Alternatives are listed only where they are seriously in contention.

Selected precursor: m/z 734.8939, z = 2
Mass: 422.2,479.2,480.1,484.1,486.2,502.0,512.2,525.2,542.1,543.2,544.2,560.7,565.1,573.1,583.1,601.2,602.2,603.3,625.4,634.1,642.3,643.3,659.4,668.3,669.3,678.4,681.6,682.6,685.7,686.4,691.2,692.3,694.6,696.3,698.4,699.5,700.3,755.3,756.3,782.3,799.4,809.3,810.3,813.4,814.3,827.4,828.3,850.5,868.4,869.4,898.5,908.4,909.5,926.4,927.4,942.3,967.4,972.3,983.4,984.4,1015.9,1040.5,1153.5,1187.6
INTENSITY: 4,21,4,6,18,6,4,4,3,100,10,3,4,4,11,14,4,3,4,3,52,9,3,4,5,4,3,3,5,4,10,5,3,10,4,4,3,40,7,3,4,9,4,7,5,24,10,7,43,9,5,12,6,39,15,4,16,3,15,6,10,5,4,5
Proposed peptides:
1. SDIGEVILVGGM[Oxidation]TR[Label:13C(6)] (prob. 0.99)
Mods: oxidation on M12 and a heavy SILAC label on R14
Molecular formula: C55[13C]6H107N17O22S
Precursor error: +2.3 ppm
Cleavages seen: 10 of 13
Source protein: Stress-70 protein, mitochondrial (HSPA9, P38646)
Protein's organism: Homo sapiens
Peak annotations:
- 486.2: y4
- 543.2: y5
- 642.3: y6
- 755.3: y7
- 868.4: y8
- 967.4: y9
- 1153.5: y11
- 691.2: y13++
- 502.0: b5
- 601.2: b6
- 827.4: b8
- 926.4: b9
- 983.4: b10
- 1040.5: b11
- 1187.6: b12
- 525.2: y5-H2O
- 850.5: y8-H2O
- 484.1: b5-H2O
- 583.1: b6-H2O
- 696.3: b7-H2O
- 809.3: b8-H2O
- 908.4: b9-H2O
- 573.1: a6
- 544.2: y5 iso1
- 602.2: b6 iso1
- 643.3: y6 iso1
- 756.3: y7 iso1
- 810.3: b8-H2O iso1
- 828.3: b8 iso1
- 869.4: y8 iso1
- 909.5: b9-H2O iso1
- 927.4: b9 iso1
- 984.4: b10 iso1

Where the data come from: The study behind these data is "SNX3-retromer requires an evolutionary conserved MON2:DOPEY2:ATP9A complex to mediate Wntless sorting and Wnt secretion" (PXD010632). Species: Homo sapiens. For digestion, trypsin was used. Measured on LTQ Orbitrap Velos (CID). Low-resolution MS/MS; allow 0.5 m/z on fragment masses.